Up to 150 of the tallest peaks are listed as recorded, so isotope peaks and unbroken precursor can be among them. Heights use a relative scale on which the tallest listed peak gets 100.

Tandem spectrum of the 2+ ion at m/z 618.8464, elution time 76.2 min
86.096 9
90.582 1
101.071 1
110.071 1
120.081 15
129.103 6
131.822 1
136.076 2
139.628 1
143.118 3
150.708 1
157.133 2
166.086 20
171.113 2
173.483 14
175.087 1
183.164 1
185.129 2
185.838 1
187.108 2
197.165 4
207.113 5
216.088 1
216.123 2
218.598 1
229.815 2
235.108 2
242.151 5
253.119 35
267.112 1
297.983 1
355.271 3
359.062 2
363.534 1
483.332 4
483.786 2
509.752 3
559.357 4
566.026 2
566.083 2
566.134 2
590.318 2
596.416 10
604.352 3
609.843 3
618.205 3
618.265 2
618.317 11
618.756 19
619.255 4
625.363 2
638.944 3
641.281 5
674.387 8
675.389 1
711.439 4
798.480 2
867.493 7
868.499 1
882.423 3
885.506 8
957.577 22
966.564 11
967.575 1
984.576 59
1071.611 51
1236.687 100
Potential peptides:
#1 KILQIDSSVSF	0.99
Theoretical neutral mass: 1235.6762 Da
Bonds covered: 8 of 10
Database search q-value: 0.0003
Protein match: DNA-dependent protein kinase catalytic subunit (PRKDC, P78527)
Position in protein: 1651-1661
Peak annotations:
166.09  y1
253.12  y2
641.28  y6
882.42  y8
355.27  b3
483.33  b4
596.42  b5
711.44  b6
798.48  b7
885.51  b8
984.58  b9
1071.61  b10
235.11  y2-H2O
867.49  b8-H2O
966.56  b9-H2O
483.79  b9-H2O^2
609.84  prec-H2O^2
1236.69  prec
187.11  SV internal
242.15  LQ internal
86.10  imm(L/I)
101.07  imm(Q)
120.08  imm(F)
868.50  b8-H2O isotope
967.58  b9-H2O isotope

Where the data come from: Biological source: Homo sapiens. The analysis was done without digesting the sample with a protease. Run on Orbitrap Fusion.